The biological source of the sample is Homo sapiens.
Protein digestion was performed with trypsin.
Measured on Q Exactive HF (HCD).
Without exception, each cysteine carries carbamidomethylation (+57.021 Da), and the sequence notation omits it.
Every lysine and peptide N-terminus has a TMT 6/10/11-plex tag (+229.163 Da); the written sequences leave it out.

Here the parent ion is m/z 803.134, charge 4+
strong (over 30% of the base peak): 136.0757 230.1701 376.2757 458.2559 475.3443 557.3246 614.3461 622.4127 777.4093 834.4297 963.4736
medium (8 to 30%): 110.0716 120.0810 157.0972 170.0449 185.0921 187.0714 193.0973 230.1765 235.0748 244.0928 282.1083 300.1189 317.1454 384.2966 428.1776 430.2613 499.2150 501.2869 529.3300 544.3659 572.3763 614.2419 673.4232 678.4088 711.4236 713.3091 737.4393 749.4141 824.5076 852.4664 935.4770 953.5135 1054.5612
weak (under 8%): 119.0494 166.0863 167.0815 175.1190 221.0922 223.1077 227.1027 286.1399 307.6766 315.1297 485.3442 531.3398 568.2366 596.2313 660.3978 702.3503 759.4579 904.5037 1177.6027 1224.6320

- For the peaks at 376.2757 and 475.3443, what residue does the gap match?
  Here the gap is 99.0686, a match for valine (V) with its residue mass of 99.0684.

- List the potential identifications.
  GGNVGYGEPSDQADVVM[+15.9949]SM[+15.9949]TTDDFVK
Estimated confidence: secure, 99%

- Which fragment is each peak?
  * 376.2757 = y1
* 475.3443 = y2
* 622.4127 = y3
* 737.4393 = y4
* 852.4664 = y5
* 953.5135 = y6
* 1054.5612 = y7
* 458.2559 = b3
* 557.3246 = b4
* 614.3461 = b5
* 777.4093 = b6
* 834.4297 = b7
* 963.4736 = b8
* 1224.6320 = y9-64
* 430.2613 = a3
* 529.3300 = a4
* 749.4141 = a6
* 935.4770 = a8
* 157.0972 = internal-VG
* 167.0815 = internal-PS-18
* 185.0921 = internal-PS
* 187.0714 = internal-GE
* 193.0973 = internal-GY-28
* 221.0922 = internal-GY
* 227.1027 = internal-EP
* 235.0748 = internal-M[+15.9949]S
* 244.0928 = internal-DQ
* 282.1083 = internal-PSD-18
* 286.1399 = internal-ADV
* 300.1189 = internal-PSD
* 315.1297 = internal-DQA
* 428.1776 = internal-PSDQ
* 499.2150 = internal-PSDQA
* 614.2419 = internal-PSDQAD
* 120.0810 = imm F
* 136.0757 = imm Y
* 230.1701 = cleaved tag